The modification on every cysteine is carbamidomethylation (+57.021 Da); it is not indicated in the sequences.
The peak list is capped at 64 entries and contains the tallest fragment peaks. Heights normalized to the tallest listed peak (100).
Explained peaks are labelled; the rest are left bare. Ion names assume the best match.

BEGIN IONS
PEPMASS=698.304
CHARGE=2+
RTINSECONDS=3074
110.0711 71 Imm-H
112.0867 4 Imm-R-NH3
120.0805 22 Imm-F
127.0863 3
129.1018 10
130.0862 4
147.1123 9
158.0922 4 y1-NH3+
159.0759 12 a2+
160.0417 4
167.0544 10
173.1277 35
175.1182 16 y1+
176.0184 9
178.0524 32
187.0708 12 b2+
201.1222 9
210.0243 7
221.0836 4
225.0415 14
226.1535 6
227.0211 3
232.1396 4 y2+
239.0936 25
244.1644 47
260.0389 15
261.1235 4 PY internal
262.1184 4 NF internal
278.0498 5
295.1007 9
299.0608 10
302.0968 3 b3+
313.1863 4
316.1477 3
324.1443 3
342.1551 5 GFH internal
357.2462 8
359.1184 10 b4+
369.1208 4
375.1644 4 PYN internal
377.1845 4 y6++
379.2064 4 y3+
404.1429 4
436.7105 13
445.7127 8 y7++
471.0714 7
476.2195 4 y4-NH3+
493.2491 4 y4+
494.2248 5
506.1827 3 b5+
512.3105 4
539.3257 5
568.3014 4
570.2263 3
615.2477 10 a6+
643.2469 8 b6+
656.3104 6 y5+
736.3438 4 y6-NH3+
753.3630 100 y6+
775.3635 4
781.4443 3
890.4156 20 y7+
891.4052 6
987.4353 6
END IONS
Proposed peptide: DADGFHPYNFGR (very high, 99%)
PTMs: none
Elemental formula: C63H82N18O19
Share of listed intensity explained: 50%
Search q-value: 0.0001
Protein: Bifunctional protein FolD (folD, A0A0K2G8C4)
Position in protein: 119-130
Taxon: Nitrospira moscoviensis
Neutral mass: 1394.593 Da
Order not shown by the fragments: D1-A2

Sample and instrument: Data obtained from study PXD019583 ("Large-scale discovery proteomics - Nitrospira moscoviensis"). The biological source of the sample is Nitrospira moscoviensis. Recorded for this sample: run type: fraction series; strain: M-1; genome: NZ_CP011801.1; material: cells; medium: NOB mineral salts medium with nitrite; setting: membrane bioreactor, steady state; extract: soluble protein fraction, high pH reversed-phase fractionated; fraction: high pH fraction 4. enzyme=trypsin. Mass spectrometer used: Q Exactive.